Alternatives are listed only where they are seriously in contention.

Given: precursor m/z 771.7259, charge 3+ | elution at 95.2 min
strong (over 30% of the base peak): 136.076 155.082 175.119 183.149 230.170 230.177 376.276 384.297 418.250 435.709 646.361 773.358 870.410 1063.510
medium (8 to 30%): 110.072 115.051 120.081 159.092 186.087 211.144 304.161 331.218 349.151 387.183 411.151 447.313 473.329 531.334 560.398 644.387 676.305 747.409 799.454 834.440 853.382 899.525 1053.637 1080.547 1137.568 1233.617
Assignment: (+229.16)-TSLDTSNDLGPLPPGWEER
Reliability: almost certain, 99%
Modifications: a TMT 6/10/11-plex tag on the N-terminus
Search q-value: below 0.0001
Taxon: Homo sapiens
Residues whose order the peaks leave open: N7-D8, P11-L12, G15-E17
Annotation: b4 (646.361); y7 (870.410); b8 (1063.510); y6 (773.358); intact tag (230.170); internal-PL-CO (183.149); y1 (175.119); b2 (418.250); y7++ (435.709); internal-GP (155.082); y5 (676.305); b5 (747.409); y9 (1080.547); y2 (304.161); y6++ (387.183); b3 (531.334); y10 (1137.568); immonium W (159.092); b1 (331.218); y7-NH3 (853.382); b10 (1233.617); b6 (834.440); internal-PL (211.144)

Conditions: The sample was obtained from Homo sapiens. The digestion used trypsin. Mass spectrometer Q Exactive HF, fragmentation HCD.